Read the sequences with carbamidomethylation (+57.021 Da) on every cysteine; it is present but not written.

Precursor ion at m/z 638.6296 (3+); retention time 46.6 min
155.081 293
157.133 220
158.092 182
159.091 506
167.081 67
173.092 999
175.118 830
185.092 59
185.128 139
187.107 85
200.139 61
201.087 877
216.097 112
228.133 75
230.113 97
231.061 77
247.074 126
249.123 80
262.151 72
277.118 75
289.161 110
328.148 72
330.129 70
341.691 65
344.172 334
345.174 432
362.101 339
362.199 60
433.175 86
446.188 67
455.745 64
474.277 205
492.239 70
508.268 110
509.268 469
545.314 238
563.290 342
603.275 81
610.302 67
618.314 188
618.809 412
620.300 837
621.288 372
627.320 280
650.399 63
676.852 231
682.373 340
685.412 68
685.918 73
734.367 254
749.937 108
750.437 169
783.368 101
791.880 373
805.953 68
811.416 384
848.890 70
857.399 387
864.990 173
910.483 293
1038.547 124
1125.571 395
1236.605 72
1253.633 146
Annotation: 175.118 (y1 +R), 289.161 (y2 +N), 474.277 (y4 +GK), 545.314 (y5 +A), 682.373 (y6 +H), 341.691 (y6^2+), 811.416 (y7 +E), 910.483 (y8 +V), 455.745 (y8^2+), 1038.547 (y9 +Q), 1125.571 (y10 +S), 563.290 (y10^2+), 1253.633 (y11 +Q), 627.320 (y11^2+), 676.852 (y12^2+ +V), 734.367 (y13^2+ +D), 791.880 (y14^2+ +D), 857.399 (y15^2+ +M), 201.087 (b2 +AE), 158.092 (y1-NH3), 1236.605 (y11-NH3), 618.314 (y11-H2O^2+), 618.809 (y11-NH3^2+), 783.368 (y14-NH3^2+), 848.890 (y15-NH3^2+), 173.092 (a2), 200.139 (VQ-CO internal), 216.097 (QS internal), 228.133 (VQ internal), 231.061 (DD internal), 247.074 (MD internal), 330.129 (DDV internal), 362.101 (MDD internal)
Best match: AEMDDVQSQVEHAGKNR
Conf.: 0.99
Modifications: none
Calculated monoisotopic mass: 1912.8697 Da
Precursor mass error: -1.4 ppm
Explained intensity: 62%
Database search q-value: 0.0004
Order not shown by the fragments: A1-E2, G14-K15

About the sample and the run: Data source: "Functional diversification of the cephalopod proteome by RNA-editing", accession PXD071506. The study covers Homo sapiens and Doryteuthis pealeii. Proteins were digested with trypsin. Measured on Orbitrap Exploris 480 (HCD).